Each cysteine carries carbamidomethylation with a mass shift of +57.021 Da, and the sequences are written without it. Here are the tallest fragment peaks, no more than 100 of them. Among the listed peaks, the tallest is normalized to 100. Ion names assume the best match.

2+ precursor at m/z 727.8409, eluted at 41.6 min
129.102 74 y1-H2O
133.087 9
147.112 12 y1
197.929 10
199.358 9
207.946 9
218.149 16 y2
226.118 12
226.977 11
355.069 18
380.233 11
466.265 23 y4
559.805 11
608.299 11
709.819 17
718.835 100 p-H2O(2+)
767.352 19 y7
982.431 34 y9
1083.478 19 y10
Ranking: {"QDKTSQDADFTAK": "99%"}
Theoretical neutral mass: 1453.6685 Da
Intensity explained: 70%
Bond coverage: 6 of 12
Protein's organism: Escherichia coli
Residues the ladder does not order: Q1-K3, S5-Q6, D7-D9, F10-T11

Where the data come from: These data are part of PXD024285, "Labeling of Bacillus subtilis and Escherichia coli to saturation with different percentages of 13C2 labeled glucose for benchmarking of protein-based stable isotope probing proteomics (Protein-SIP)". The study's record names Escherichia coli and Bacillus subtilis subsp. subtilis 6051-HGW. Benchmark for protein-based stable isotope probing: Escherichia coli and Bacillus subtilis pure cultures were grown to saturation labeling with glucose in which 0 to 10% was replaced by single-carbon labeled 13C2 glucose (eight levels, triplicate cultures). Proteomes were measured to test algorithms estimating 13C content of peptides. Conditions of this sample: strain: K12; material: cells; medium: M9 minimal medium with glucose; treatment: glucose-2-13C labeling; dose: 0% 13C2 glucose (natural abundance). Proteins were cut into peptides with trypsin. Precursors were fragmented using HCD; instrument: Q Exactive Plus.